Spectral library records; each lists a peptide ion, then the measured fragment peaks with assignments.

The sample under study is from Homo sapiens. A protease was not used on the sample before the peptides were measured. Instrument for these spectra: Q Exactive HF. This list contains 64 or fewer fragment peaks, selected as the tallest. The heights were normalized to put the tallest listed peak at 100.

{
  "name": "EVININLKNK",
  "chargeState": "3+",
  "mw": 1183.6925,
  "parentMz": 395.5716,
  "peakList": [[854.4710, 2], [843.5040, 7, "y7"], [826.4710, 2, "y7-NH3"], [729.4610, 8, "y6"], [697.4060, 2], [675.4430, 2], [616.3780, 22, "y5"], [599.3540, 3, "y5-NH3"], [542.2990, 2], [523.1650, 3], [512.2570, 2], [502.3350, 4, "y4"], [500.3010, 2], [422.2530, 2, "y7++"], [413.7440, 2, "y7-NH3++"], [389.2520, 4, "y3"], [377.1600, 2], [377.1210, 2], [359.1490, 2], [336.1810, 4], [331.1560, 2], [317.1390, 2], [291.9420, 2], [275.1750, 3], [261.1570, 6, "y2"], [254.1390, 4], [249.0890, 8], [229.1190, 2, "b2"], [228.1350, 14, "internal IN"], [221.0930, 5], [219.1360, 3], [211.1080, 5, "b2-H2O"], [210.1250, 3], [205.0970, 2], [201.1240, 11, "a2"], [200.1400, 18, "internal IN-CO"], [188.0710, 2], [183.1130, 39], [175.0870, 10], [174.0370, 2], [167.0700, 2], [166.0860, 3], [159.1130, 3], [159.0920, 3], [158.0600, 2], [155.1180, 3], [147.1130, 3, "y1"], [136.0760, 15], [130.7980, 4], [130.7860, 7], [130.7810, 3], [130.0870, 3, "y1-NH3"], [130.0660, 3], [129.1030, 17, "y1-H2O"], [120.0810, 9], [102.0550, 4, "a1"], [100.1130, 4], [97.0660, 2], [88.0760, 4], [87.0560, 5, "immonium N"], [86.0970, 100, "immonium L/I"], [84.0810, 12, "immonium K-NH3"], [84.0450, 9, "immonium E-H2O"], [83.7090, 4]]
}
How sure: 99%

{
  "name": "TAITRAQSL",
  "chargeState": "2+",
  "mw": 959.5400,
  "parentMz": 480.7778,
  "peakList": [[955.0680, 5], [788.4620, 73, "y7"], [771.4430, 7, "y7-NH3"], [742.4230, 8, "b7"], [675.3790, 51, "y6"], [574.3300, 4, "y5"], [570.3400, 6], [531.1980, 4], [523.0800, 7], [498.8340, 10], [463.1590, 4], [401.1530, 5], [369.1780, 4], [366.1900, 9], [365.3790, 3], [343.1910, 3], [307.3360, 3], [286.1770, 5, "b3"], [249.0910, 4], [246.5380, 3], [241.1550, 3], [219.1340, 18, "y2"], [215.1400, 3, "internal IT"], [212.7830, 3], [208.8400, 8], [201.1240, 4, "y2-H2O"], [187.1440, 3, "internal IT-CO"], [185.1650, 5], [177.0870, 7], [173.1290, 4], [173.0920, 65, "b2"], [170.8370, 3], [168.0790, 2], [159.0770, 5], [157.1340, 7], [145.0970, 100, "a2"], [136.0760, 11], [133.7170, 2], [132.1020, 12, "y1"], [130.7910, 3], [130.7720, 12], [130.7650, 18], [130.7560, 8], [130.7420, 4], [129.1030, 26], [127.0870, 3], [121.5440, 3], [120.0810, 5], [110.0720, 6], [105.1780, 3], [101.0720, 10, "immonium Q"], [90.0560, 3], [87.0450, 3], [86.0970, 98, "immonium L/I"], [84.0810, 19], [84.0450, 7, "immonium Q-NH3"], [83.6910, 19], [83.6840, 8], [80.3940, 2], [75.9920, 3], [74.0610, 25, "a1"], [72.0820, 12], [70.0660, 19], [69.6790, 3]]
}
How sure: 99%

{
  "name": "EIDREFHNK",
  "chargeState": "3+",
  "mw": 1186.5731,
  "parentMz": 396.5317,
  "peakList": [[1169.5649, 19], [945.4530, 13, "y7"], [909.4090, 10], [793.2820, 13], [772.3620, 35, "b6-H2O"], [757.4590, 7], [757.1990, 23], [744.3650, 11], [685.3030, 10], [638.4080, 6], [625.2950, 40, "b5-H2O"], [597.2990, 18], [545.2810, 11, "y4"], [509.2370, 15], [496.2520, 30, "b4-H2O"], [487.2500, 7], [398.2150, 21, "y3"], [379.1350, 11], [378.1520, 13], [378.1030, 12], [363.1550, 12], [360.2210, 30], [353.1290, 7], [351.1030, 6], [339.0750, 6], [324.0660, 6], [311.1460, 10], [285.1340, 6], [270.1200, 6], [269.0600, 9], [261.1560, 23, "y2"], [252.1090, 12], [245.0110, 7], [231.1240, 17], [225.1240, 12, "b2-H2O"], [225.0700, 13], [223.1670, 6], [215.1390, 14, "a2"], [215.1030, 11], [209.0920, 7], [203.1030, 33], [199.2170, 6], [197.1290, 67], [189.0870, 7], [188.0710, 23], [187.1080, 41], [175.0720, 10], [171.0650, 6], [159.0920, 21], [147.1130, 17, "y1"], [142.0860, 7], [136.0760, 25], [130.7830, 11], [130.0870, 15, "y1-NH3"], [129.1020, 76, "y1-H2O"], [129.0660, 21], [120.0810, 48, "immonium F"], [115.0870, 9], [110.0720, 80, "immonium H"], [87.0450, 7], [86.0970, 50, "immonium L/I"], [84.0810, 100, "immonium K-NH3"], [84.0450, 31, "immonium E-H2O"], [83.7000, 10]]
}
How sure: 99%

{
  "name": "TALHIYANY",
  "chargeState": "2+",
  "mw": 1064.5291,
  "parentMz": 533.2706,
  "peakList": [[911.1340, 5], [885.4550, 9], [770.4220, 9, "b7"], [699.3820, 8, "b6"], [586.5910, 5], [536.3200, 21, "b5"], [523.0620, 7], [515.1980, 4], [508.3260, 5, "a5"], [489.9040, 5], [468.2250, 4], [429.0900, 4], [423.2350, 23, "b4"], [418.0820, 8], [401.1140, 4], [344.1170, 4], [283.9470, 4], [279.0970, 5, "y2-NH3"], [270.4880, 4], [251.1510, 8, "internal LH"], [219.1340, 4], [210.6700, 4], [208.4180, 4], [204.5410, 3], [182.2070, 3], [182.0820, 21, "y1"], [175.1880, 3], [173.3590, 3], [173.0930, 6, "b2"], [165.0550, 12], [145.0980, 12, "a2"], [136.0760, 100, "immonium Y"], [132.1020, 3], [130.7930, 5], [130.7800, 9], [130.7710, 6], [130.7650, 20], [130.7540, 10], [130.7420, 4], [129.1030, 8], [123.0810, 5], [120.0810, 8], [119.0500, 4], [111.0810, 3], [110.0720, 14, "immonium H"], [107.1330, 3], [105.1840, 3], [91.0480, 3], [90.2240, 3], [87.0560, 12, "immonium N"], [86.0970, 25, "immonium L/I"], [85.5440, 3], [84.0810, 10], [83.6970, 11], [83.6900, 22], [83.6720, 3], [83.0380, 3], [74.0610, 9, "a1"]]
}
How sure: 99%